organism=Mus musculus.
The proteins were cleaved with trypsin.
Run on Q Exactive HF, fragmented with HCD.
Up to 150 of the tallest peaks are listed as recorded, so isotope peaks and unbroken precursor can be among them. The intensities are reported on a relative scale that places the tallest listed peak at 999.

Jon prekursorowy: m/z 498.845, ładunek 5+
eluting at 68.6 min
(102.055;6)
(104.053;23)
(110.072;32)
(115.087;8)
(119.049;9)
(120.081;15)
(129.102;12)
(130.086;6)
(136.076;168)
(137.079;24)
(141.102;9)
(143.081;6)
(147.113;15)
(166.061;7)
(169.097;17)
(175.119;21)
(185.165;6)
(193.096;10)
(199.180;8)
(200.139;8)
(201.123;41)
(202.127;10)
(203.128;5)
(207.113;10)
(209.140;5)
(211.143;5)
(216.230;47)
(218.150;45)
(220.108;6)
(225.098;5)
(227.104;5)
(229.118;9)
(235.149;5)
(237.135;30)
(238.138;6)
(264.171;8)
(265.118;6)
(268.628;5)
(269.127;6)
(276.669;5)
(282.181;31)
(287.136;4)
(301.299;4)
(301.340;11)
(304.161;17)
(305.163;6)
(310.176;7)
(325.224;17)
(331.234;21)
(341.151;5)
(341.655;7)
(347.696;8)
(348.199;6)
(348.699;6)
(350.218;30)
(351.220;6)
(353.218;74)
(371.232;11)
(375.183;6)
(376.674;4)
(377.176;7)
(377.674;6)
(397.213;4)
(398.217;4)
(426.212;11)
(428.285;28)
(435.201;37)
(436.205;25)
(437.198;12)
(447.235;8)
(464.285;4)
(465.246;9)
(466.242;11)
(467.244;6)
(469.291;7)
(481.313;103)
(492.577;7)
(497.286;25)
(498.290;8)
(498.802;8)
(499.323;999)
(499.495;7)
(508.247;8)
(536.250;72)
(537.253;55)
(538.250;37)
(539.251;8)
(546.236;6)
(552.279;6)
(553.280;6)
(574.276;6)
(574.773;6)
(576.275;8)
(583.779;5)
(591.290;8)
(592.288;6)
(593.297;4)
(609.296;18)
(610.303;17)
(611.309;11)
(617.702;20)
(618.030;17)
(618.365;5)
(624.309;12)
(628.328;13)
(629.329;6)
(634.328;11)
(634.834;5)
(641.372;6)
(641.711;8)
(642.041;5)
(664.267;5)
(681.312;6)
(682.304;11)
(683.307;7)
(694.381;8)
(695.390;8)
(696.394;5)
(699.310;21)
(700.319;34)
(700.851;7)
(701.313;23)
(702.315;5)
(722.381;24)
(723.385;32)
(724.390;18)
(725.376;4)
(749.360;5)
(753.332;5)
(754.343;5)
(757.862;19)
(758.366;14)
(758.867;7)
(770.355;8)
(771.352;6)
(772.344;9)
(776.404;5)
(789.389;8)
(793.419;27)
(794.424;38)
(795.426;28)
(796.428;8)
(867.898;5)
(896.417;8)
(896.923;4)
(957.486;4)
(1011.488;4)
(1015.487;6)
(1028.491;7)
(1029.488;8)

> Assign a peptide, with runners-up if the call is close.
VHLFMAGGYDDRIPENVEHYK [99%]

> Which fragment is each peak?
immonium E 102.06; immonium M 104.05; immonium H 110.07; immonium F 120.08; y1-H2O 129.10; y1-NH3 130.09; immonium Y 136.08; immonium Y+i 137.08; y1 147.11; a2 209.14; b2 237.14; b2+i 238.14; y2 310.18; b3 350.22; b3+i 351.22; internal HLF 398.22; y3 447.24; b13³⁺ 492.58; y8²⁺ 508.25; y4 576.28; b5 628.33; b5+i 629.33; y10-NH3²⁺ 634.33; y10-NH3²⁺+i 634.83; y12-NH3²⁺ 749.36; y12²⁺ 757.86; y12²⁺+i 758.37; y12²⁺+2i 758.87; y6 789.39; y14²⁺ 867.90; y15²⁺ 896.42; y15²⁺+i 896.92; y8 1015.49